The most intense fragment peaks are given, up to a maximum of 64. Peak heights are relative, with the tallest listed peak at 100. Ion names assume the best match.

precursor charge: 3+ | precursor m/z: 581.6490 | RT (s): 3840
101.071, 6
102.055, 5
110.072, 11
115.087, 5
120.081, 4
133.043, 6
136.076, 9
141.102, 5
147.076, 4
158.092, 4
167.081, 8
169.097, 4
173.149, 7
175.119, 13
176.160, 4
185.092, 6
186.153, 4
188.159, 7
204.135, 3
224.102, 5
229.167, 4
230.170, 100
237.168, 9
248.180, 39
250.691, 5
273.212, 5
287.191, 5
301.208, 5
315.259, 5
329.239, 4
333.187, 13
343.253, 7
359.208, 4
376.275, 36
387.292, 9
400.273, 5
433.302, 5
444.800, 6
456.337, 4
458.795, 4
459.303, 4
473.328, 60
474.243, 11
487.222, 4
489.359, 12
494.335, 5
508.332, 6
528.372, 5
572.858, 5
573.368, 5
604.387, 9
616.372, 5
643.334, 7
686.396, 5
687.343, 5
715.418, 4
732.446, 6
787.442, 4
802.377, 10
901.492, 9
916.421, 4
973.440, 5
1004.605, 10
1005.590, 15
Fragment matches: y1 = 376.275, y2 = 473.328, y2 2+ = 237.168, b1 = 359.208, b2 = 474.243, b5 = 802.377, b6 = 916.421, b7 = 973.440, imm(E) = 102.055, cleaved tag = 230.170
Best candidate: (tmt)-EDVNDNGPSIPK(tmt)
Chance of being right: 0.99
Other contenders: none close
Modified residues: a TMT 6/10/11-plex tag on the N-terminus and a TMT 6/10/11-plex tag on K12
Intensity explained: 40%
Bond coverage: 7 of 11
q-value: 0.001
Protein's organism: Equus caballus
Residues whose order the peaks leave open: V3-D5, P8-I10

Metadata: Derived from Equus caballus. Sample conditions: material: saliva; mixed conditions: acute abdominal disease and healthy horses with pooled internal standard. The proteins were cleaved with trypsin. Run on Q Exactive Plus.